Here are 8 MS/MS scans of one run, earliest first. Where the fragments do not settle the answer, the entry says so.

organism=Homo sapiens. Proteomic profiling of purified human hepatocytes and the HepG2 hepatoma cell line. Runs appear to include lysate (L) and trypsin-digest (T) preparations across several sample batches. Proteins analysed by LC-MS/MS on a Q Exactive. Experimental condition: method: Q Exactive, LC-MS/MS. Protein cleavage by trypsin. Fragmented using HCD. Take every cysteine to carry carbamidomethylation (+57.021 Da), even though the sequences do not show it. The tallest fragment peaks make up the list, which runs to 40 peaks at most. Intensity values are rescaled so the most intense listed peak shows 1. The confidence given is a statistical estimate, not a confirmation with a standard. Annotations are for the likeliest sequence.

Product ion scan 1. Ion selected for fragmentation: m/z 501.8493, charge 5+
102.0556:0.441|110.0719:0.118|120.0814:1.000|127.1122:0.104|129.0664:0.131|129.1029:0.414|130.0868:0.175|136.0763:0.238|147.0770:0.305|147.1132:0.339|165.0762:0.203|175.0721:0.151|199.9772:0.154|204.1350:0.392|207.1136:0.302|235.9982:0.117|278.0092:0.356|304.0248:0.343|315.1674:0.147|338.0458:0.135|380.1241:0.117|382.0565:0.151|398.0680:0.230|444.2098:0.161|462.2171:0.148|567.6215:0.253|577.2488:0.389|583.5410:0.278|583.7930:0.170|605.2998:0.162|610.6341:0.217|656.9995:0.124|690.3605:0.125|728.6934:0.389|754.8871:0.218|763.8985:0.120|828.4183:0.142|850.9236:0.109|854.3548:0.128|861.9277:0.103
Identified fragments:
120.0814,F immonium
102.0556,E immonium
129.1029,y1-H2O+
204.1350,y2+
577.2488,y5+
728.6934,y20+++
147.1132,y1+
147.0770,a2+
567.6215,b16+++
610.6341,b17+++
130.0868,y1-NH3+
444.2098,y4-H2O+
175.0721,b2+
462.2171,y4+
315.1674,y3-H2O+
656.9995,y18+++
110.0719,H immonium
850.9236,b16++
Peptide matches:
1) SSFSQHARTSGRVAVEEVDEEGK (probable)

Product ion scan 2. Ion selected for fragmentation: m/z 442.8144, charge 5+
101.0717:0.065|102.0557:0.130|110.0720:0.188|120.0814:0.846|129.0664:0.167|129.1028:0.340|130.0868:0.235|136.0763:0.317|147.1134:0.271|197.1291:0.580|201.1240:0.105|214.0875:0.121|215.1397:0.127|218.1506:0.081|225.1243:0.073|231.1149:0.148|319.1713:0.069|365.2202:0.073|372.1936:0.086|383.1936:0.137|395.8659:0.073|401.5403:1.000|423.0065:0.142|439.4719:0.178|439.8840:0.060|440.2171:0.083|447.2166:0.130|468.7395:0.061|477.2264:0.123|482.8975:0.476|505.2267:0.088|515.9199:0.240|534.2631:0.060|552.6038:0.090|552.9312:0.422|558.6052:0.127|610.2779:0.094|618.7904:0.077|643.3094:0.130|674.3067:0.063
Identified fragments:
401.5403,y9+++
120.0814,F immonium
482.8975,y11+++
129.1028,y1-H2O+
136.0763,Y immonium
147.1134,y1+
515.9199,y12+++
130.0868,y1-NH3+
110.0720,H immonium
102.0557,a1+
558.6052,y13+++
215.1397,a2+
372.1936,b3-H2O+
440.2171,y10+++ isotope
225.1243,b2-H2O+
101.0717,Q immonium
439.8840,y10+++
Peptide matches:
1) EIFM(ox)QVEDERRHADQYK (probable)

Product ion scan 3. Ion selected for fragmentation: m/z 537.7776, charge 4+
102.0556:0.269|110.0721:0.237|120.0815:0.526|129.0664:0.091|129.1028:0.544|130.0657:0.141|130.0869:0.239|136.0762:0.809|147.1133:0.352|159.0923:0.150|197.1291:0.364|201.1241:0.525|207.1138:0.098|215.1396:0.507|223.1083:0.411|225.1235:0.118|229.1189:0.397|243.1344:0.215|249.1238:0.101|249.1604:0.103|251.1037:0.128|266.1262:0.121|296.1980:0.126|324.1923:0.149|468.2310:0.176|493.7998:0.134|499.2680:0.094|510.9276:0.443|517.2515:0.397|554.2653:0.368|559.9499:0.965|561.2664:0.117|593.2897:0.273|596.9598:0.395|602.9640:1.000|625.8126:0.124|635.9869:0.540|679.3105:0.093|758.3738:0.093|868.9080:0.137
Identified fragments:
602.9640,y14+++
559.9499,y13+++
129.1028,y1-H2O+
635.9869,y15+++
120.0815,F immonium
201.1241,int. VE-CO
215.1396,a2+
510.9276,y12+++
229.1189,int. VE
147.1133,y1+
102.0556,a1+
130.0869,y1-NH3+
243.1344,b2+
324.1923,b3-H2O+
493.7998,y7++
225.1235,b2-H2O+
Peptide matches:
1) ELVEFAQDDDRLREERK (probable)

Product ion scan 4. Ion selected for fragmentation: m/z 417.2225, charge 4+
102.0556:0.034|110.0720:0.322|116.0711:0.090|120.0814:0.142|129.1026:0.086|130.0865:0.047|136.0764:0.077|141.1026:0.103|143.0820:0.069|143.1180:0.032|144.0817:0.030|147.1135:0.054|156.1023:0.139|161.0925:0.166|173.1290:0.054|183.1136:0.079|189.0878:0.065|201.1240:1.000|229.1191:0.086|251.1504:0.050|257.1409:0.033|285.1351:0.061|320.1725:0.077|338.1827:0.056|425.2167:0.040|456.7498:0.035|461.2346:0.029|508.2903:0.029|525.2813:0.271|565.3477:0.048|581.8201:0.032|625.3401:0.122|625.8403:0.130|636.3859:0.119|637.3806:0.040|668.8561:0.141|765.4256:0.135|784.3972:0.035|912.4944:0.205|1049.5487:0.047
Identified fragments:
201.1240,a2+
110.0720,H immonium
525.2813,y8++
912.4944,y7+
161.0925,int. TS-CO
120.0814,F immonium
668.8561,y11++
765.4256,y6+
625.8403,y10++ isotope
625.3401,y10++
636.3859,y5+
229.1191,b2+
129.1026,y1-H2O+
136.0764,Y immonium
320.1725,int. YR
189.0878,int. TS
285.1351,int. HF
338.1827,int. SIH
147.1135,y1+
251.1504,int. IH
565.3477,y4+
1049.5487,y8+
130.0865,y1-NH3+
425.2167,int. SSIH
456.7498,y7++
102.0556,E immonium
257.1409,int. HF-CO
581.8201,y9++
Peptide matches:
1) DITSSIHFEAYRVK (confident)

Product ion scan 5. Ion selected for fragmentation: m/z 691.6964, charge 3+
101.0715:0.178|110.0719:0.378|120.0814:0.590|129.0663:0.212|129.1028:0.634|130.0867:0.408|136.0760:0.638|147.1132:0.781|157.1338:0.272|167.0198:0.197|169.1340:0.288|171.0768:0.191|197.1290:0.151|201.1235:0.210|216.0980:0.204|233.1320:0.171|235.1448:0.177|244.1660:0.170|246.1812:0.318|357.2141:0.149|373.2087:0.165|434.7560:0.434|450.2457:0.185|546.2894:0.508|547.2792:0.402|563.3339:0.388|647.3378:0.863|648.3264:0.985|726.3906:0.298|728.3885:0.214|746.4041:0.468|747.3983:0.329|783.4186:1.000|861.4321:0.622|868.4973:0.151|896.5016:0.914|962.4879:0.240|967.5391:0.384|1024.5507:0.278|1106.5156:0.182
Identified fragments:
783.4186,b8+
896.5016,b9+
647.3378,y6+
147.1132,y1+
136.0760,Y immonium
129.1028,y1-H2O+
861.4321,y8+
546.2894,y5+
746.4041,y7+
130.0867,y1-NH3+
563.3339,b6+
967.5391,b10+
110.0719,H immonium
246.1812,y2+
726.3906,b7+
1024.5507,b11+
962.4879,y9+
728.3885,y7-H2O+
129.0663,b2+
201.1235,int. VT
216.0980,int. AGS
450.2457,b5+
101.0715,a2+
357.2141,y3-NH3+
Peptide matches:
1) AGIAHLYGIAGSTN(deam)VTGDQVK (probable)

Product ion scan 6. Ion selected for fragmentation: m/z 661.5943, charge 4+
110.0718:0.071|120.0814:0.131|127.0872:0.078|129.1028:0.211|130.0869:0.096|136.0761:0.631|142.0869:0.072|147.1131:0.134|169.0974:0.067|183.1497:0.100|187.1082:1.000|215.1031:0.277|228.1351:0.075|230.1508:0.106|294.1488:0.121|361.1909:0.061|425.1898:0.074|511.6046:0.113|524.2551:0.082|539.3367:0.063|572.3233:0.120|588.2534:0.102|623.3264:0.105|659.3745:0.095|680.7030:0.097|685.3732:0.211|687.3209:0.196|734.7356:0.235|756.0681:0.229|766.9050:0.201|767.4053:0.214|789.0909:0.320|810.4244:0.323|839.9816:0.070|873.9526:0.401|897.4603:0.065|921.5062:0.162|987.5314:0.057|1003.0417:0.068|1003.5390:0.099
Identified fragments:
187.1082,a2+
136.0761,Y immonium
873.9526,b15++
810.4244,y20+++
215.1031,b2+
756.0681,y19+++
129.1028,y1-H2O+
687.3209,y5+
147.1131,y1+
294.1488,y2+
230.1508,y2-CH4SO+
623.3264,y5-CH4SO+
588.2534,y4+
680.7030,y17+++
130.0869,y1-NH3+
524.2551,y4-CH4SO+
228.1351,int. VQ
425.1898,y3+
897.4603,y7+
361.1909,y3-CH4SO+
Peptide matches:
1) DVYPEPPRRTPVQPNPIVYMM(ox)K (probable)
2) DVYPEPPRRTPVQPNPIVYM(ox)MK (unlikely)
The peaks do not settle the modification site.

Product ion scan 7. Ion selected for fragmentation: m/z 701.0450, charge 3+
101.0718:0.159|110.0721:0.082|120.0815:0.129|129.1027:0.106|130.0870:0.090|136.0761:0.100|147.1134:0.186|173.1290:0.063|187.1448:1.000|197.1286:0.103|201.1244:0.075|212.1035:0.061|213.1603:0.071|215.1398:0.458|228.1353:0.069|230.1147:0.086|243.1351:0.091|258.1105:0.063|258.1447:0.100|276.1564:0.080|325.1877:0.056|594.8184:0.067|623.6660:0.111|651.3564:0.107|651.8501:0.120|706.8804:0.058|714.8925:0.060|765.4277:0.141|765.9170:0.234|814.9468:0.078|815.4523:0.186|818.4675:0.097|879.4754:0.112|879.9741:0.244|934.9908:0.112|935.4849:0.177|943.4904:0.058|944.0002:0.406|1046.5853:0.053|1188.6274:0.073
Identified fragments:
187.1448,a2+
215.1398,b2+
944.0002,y16++
879.9741,y15++
765.9170,y13++
815.4523,y14++
147.1134,y1+
935.4849,y16-NH3++
101.0718,Q immonium
934.9908,y16-H2O++
651.3564,y11++
129.1027,y1-H2O+
197.1286,b2-H2O+
258.1447,y2-H2O+
130.0870,y1-NH3+
230.1147,int. TQ
276.1564,y2+
201.1244,int. VT
1188.6274,y10+
213.1603,int. IV
594.8184,y10++
258.1105,int. QE
173.1290,int. VT-CO
212.1035,int. TQ-H2O
706.8804,y12-NH3++
325.1877,b3-H2O+
Peptide matches:
1) TLQEVTQLSQEAQ(deam)RIVEK (possible)
2) TLQEVTQLSQ(deam)EAQRIVEK (possible)
The peaks do not settle the modification site.

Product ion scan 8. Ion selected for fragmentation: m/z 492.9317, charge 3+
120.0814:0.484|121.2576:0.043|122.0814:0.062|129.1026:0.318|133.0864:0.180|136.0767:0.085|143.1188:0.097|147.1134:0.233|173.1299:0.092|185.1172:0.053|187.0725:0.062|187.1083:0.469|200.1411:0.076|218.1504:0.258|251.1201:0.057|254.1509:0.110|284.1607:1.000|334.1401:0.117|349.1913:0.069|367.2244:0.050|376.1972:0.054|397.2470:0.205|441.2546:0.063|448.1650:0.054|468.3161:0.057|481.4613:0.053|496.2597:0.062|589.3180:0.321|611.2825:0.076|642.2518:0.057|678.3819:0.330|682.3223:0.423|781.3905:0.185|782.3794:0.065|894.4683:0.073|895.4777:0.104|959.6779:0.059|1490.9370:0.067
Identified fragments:
284.1607,int. SVP
120.0814,F immonium
682.3223,y6+
678.3819,b6-H2O+
129.1026,y1-H2O+
218.1504,y2+
147.1134,y1+
781.3905,y7+
334.1401,int. ADF
611.2825,y5+
200.1411,y2-H2O+
894.4683,y8+
349.1913,y3+
496.2597,y4+
Peptide matches:
1) (ac)-ESVPKLVADFMAK (confident)